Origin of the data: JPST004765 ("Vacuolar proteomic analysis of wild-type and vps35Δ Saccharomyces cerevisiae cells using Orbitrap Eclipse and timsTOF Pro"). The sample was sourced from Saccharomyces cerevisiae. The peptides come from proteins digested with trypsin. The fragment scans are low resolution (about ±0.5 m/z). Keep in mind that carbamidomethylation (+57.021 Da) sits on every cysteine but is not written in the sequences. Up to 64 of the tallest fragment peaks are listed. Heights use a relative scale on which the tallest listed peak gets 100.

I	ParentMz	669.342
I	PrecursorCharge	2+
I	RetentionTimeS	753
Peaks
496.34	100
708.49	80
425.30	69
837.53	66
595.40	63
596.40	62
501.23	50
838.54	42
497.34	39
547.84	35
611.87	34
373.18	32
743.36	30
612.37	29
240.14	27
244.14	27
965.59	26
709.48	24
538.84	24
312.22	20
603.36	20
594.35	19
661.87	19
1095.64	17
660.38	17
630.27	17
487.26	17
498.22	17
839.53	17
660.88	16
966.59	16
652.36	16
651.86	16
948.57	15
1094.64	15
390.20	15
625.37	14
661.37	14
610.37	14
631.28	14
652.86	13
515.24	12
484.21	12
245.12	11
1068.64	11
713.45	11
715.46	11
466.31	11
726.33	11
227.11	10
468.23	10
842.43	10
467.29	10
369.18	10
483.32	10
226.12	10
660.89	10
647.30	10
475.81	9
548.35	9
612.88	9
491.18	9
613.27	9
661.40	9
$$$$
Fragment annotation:
b2-H2O+	226.12
b2-NH3+	227.11
b2+	244.14
y2+	312.22
b3+	373.18
y3+	425.30
b4-H2O+ or y8++	483.32
b4-NH3+	484.21
y4+	496.34
y4+ isotope	497.34
b4+	501.23
y9++	547.84
y5+	595.40
y10++	611.87
b5+	630.27
p-H2O++	660.38
y6+	708.49
y6+ isotope	709.48
b6-NH3+	726.33
b6+	743.36
y7+	837.53
y7+ isotope	838.54
b7+	842.43
y8-NH3+	948.57
y8+	965.59
y8+ isotope	966.59
y9+	1094.64
What it could be:
- DQEQELVALHR [99%]
Mods: none | Chemical formula: C56H92N18O20 | Explained intensity: 61% | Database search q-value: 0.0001 | From protein: Vacuolar morphogenesis protein 7 (VAM7, P32912) | Protein positions: 255-265 | Taxon: Saccharomyces cerevisiae | Neutral mass: 1336.669 Da | Residues the ladder does not order: H10-R11